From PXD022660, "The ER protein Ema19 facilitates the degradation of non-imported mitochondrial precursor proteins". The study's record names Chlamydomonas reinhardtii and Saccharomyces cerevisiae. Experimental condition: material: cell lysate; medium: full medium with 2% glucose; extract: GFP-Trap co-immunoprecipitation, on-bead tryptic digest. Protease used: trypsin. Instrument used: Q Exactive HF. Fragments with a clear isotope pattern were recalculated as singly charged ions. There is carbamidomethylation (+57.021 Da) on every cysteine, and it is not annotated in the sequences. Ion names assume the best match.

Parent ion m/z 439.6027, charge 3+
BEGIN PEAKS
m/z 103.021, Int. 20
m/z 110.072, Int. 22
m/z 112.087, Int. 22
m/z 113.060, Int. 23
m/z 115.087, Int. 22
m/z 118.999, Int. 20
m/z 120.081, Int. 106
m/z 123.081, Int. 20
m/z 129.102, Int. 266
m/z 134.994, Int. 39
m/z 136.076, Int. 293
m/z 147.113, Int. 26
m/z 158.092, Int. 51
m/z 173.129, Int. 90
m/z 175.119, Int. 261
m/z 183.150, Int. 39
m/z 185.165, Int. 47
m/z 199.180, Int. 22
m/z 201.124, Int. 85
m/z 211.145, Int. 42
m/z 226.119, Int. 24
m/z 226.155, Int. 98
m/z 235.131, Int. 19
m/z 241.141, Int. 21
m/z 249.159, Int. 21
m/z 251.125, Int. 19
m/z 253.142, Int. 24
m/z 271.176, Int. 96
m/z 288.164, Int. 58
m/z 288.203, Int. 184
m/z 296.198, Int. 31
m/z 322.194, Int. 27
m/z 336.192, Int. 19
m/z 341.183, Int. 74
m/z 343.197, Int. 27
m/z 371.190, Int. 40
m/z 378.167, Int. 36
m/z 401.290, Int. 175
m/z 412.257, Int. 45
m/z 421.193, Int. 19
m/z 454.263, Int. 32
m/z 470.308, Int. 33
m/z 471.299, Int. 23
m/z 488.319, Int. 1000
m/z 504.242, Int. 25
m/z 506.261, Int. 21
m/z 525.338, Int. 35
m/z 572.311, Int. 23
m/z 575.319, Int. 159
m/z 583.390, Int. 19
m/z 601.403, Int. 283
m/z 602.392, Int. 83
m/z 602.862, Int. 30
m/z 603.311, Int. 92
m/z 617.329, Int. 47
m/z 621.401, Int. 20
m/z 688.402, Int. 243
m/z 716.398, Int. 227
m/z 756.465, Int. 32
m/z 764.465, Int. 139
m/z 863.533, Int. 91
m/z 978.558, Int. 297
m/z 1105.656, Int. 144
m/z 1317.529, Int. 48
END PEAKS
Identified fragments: 175.119 is y1; 288.203 is y2; 401.290 is y3; 488.319 is y4; 601.403 is y5; 764.465 is y6; 863.533 is y7; 978.558 is y8; 211.145 is b2; 454.263 is b4; 716.398 is b6; 158.092 is y1-NH3; 271.176 is y2-NH3; 470.308 is y4-H2O; 583.390 is y5-H2O; 183.150 is a2; 688.402 is a6; 173.129 is internal LS-CO; 201.124 is internal LS; 226.155 is internal PK; 341.183 is internal PKD; 343.197 is internal KDV; 378.167 is internal DVY; 506.261 is internal KDVY; 603.311 is internal PKDVY; 112.087 is R-NH3 immonium; 136.076 is Y immonium
Rank 1: IPKDVYLSLLR - firm, 99%
Calculated monoisotopic mass: 1315.7864 Da
Cleavages seen: 9 of 10
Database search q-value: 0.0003
Protein: Trehalose-phosphatase (TPS2, P31688)
Taxon: Saccharomyces cerevisiae
Precursor neutral mass: 1315.786 Da
Order not shown by the fragments: I1-P2